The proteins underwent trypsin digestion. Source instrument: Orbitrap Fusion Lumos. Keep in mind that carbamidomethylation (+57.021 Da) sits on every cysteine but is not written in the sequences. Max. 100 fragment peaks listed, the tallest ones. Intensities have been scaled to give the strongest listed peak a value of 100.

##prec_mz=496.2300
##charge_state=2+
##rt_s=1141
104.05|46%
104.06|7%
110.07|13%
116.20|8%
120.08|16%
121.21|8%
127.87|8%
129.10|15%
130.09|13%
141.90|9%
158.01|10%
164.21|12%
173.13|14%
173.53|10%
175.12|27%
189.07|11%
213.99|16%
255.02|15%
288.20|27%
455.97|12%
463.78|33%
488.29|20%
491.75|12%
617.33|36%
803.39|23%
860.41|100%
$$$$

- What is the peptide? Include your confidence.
  MGGEEAEIR - very high

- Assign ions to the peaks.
  y8	860.41
imm(M)	104.05
y5	617.33
y1	175.12
y2	288.20
y7	803.39
y4	488.29
b2	189.07

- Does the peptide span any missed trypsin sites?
  None.

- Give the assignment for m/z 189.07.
  The m/z 189.07 peak is b2, meaning the first 2 residues (MG), charge 1+.

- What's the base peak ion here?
  m/z 860.41 is due to y8, that is, the last 8 residues (GGEEAEIR), charge 1+.